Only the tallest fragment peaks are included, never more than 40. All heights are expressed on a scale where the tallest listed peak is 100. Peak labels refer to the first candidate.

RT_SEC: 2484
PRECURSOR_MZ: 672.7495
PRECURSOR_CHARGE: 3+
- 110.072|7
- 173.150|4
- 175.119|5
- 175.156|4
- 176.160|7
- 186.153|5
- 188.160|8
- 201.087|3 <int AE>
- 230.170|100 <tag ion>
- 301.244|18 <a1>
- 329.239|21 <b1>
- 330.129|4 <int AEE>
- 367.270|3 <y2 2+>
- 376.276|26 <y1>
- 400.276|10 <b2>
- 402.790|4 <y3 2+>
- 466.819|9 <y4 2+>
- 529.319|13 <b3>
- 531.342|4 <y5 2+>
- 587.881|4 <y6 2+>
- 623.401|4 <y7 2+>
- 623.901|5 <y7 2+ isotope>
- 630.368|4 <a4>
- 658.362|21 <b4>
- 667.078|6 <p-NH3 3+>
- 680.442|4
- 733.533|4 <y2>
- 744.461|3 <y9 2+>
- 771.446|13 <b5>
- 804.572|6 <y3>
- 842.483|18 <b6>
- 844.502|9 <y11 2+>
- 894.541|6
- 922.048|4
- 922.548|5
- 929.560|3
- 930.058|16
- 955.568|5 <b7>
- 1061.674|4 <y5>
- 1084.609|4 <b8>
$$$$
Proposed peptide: (+229.16)-VAEELALEQAK(+229.16)K(+229.16)
Certainty: 0.99
Chemical formula: C82[13C]12H161N18[15N]3O26 | Explained intensity: 81% | Protein match: MICOS complex subunit Mic19 (Chchd3, Q9CRB9) | Protein's organism: Mus musculus | Measured neutral mass: 2015.227 Da

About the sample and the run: The biological material was derived from Mus musculus. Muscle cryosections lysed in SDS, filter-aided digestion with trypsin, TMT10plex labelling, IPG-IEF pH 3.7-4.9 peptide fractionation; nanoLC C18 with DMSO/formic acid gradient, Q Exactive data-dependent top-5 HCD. Experimental condition: strain: C57BL/6 background; material: tibialis anterior muscle; health: mixed: healthy and Duchenne muscular dystrophy models; multiplexed genotypes: wild type, mdx, mdx52 (3 mice each); fraction: IEF fraction 48. Protease used: trypsin. MS instrument: Q Exactive | fragmentation: HCD.